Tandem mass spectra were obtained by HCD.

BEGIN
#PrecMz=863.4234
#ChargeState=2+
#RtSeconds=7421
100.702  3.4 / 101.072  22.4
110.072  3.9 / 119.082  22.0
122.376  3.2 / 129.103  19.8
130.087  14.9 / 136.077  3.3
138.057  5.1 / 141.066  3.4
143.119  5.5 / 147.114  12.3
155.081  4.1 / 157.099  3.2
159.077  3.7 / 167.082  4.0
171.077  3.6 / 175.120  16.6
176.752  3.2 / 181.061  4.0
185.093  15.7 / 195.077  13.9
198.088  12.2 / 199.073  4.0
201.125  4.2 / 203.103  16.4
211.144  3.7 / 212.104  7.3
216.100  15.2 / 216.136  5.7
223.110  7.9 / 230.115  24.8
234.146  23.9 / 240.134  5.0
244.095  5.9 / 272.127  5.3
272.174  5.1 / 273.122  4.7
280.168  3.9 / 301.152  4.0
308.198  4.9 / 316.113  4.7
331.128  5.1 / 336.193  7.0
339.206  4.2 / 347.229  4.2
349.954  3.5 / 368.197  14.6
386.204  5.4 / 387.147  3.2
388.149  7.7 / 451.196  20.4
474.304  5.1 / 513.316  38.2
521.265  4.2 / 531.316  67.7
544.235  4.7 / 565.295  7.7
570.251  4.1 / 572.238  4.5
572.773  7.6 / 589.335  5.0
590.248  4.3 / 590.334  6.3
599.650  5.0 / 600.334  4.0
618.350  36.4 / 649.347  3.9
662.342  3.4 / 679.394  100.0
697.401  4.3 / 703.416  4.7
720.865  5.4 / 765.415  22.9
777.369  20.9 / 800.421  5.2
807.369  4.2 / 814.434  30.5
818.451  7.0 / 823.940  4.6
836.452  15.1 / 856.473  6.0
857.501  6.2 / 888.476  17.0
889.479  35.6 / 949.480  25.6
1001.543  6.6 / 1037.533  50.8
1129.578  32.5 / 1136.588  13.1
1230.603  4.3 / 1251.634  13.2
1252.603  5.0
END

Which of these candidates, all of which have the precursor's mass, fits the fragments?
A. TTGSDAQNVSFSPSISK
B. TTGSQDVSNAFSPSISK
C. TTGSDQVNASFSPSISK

Select B (TTGSQDVSNAFSPSISK). Matched b and y ions by option: 7 for A, 12 for B and 10 for C.

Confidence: 0.98
Ion assignments: 147.114 -> y1; 234.146 -> y2; 347.229 -> y3; 531.316 -> y5; 618.350 -> y6; 765.415 -> y7; 836.452 -> y8; 1037.533 -> y10; 1136.588 -> y11; 1251.634 -> y12; 203.103 -> b2; 590.248 -> b6; 129.103 -> y1-18; 130.087 -> y1-17; 216.136 -> y2-18; 600.334 -> y6-18; 818.451 -> y8-18; 185.093 -> b2-18; 572.238 -> b6-18; 272.127 -> internal SPS; 273.122 -> internal GSQ; 301.152 -> internal VSN; 331.128 -> internal SQD; 388.149 -> internal GSQD; 101.072 -> imm Q